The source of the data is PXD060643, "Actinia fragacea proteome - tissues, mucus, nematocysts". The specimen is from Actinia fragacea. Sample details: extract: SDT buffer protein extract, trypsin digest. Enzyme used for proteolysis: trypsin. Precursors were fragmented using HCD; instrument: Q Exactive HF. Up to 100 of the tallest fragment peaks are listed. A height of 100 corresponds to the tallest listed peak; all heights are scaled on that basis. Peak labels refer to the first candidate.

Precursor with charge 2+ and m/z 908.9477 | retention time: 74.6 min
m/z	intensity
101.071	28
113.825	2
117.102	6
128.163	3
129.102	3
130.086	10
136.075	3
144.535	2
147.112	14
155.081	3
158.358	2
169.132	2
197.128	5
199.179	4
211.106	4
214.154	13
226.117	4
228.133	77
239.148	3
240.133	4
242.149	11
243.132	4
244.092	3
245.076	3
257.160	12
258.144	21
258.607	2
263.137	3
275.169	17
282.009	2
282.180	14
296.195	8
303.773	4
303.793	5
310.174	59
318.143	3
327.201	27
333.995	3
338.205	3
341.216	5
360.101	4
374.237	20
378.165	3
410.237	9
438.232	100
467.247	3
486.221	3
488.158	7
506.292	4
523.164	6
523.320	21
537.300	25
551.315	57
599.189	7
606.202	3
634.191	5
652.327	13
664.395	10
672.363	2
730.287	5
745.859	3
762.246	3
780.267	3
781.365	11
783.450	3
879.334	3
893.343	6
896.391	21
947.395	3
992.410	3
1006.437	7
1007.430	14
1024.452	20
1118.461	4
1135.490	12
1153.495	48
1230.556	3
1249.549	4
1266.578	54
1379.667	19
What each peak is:
mz,ion
147.112,y1
275.169,y2
374.237,y3
537.300,y4
652.327,y5
781.365,y6
896.391,y7
1024.452,y8
1153.495,y9
1266.578,y10
1379.667,y11
211.106,b2
310.174,b3
438.232,b4
551.315,b5
664.395,b6
129.102,y1-18
130.086,y1-17
257.160,y2-18
258.144,y2-17
1006.437,y8-18
1007.430,y8-17
1135.490,y9-18
1249.549,y10-17
282.180,a3
410.237,a4
523.320,a5
214.154,QI-28 internal
228.133,VQ internal
242.149,QI internal
243.132,LE internal
244.092,QD internal
245.076,DE internal
263.137,YV internal
327.201,VVQ internal
341.216,VQI internal
360.101,DED internal
378.165,DYV internal
488.158,QDED internal
523.164,DEDY internal
101.071,Imm-Q
136.075,Imm-Y
Putative peptide: [-17.0265]-QVVQILEQDEDYVQK
Chance of being right: 99%
Alternatives: -
Modified residues: cyclisation to pyroglutamate on the N-terminus | Elemental formula: C80H125N19O29 | Precursor mass error: -4.5 ppm | Intensity explained: 86% | Cleavages seen: 13 of 14 | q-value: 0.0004 | From protein: Nucleobindin-2-like (LOC116300255, A0A6P8IEY0) | Measured neutral mass: 1815.881 Da | Residues whose order the peaks leave open: Q1-V2